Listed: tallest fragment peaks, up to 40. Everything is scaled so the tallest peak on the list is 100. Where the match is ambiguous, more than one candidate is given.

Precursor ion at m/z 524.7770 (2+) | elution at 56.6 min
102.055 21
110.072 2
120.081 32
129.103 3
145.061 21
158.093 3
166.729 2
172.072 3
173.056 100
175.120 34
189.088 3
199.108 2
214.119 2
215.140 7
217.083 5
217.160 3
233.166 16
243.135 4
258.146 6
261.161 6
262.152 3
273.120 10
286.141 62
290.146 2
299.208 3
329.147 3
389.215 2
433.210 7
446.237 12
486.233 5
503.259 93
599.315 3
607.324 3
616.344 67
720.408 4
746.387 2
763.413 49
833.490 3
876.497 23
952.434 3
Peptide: [+43.0058]-Q[+0.9840]LFLGGVDR, 99%
PTMs: carbamylation on the N-terminus and deamidation on Q1
Monoisotopic mass: 1047.5349 Da
Bonds covered: 8 of 8
Fragment annotation: 120.081 is immonium F, 145.061 is a1, 158.093 is y1-NH3, 173.056 is b1, 175.120 is y1, 214.119 is int. GGV, 233.166 is int. LF-CO, 258.146 is a2, 261.161 is int. LF, 273.120 is y2-NH3, 286.141 is b2, 290.146 is y2, 329.147 is int. GGVD, 389.215 is y3, 433.210 is b3, 446.237 is y4, 486.233 is y5-NH3, 503.259 is y5, 599.315 is y6-NH3, 616.344 is y6, 746.387 is y7-NH3, 763.413 is y7, 876.497 is y8

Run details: In terms of species, the sample is from Homo sapiens. The sample: clinical group: histologically normal; time: adult; material: heart; extract: basic reversed-phase peptide fractionation; method: basic reversed-phase fractionation, LTQ Orbitrap Velos; fraction: 24. The digesting enzyme was trypsin. Precursors were fragmented using HCD.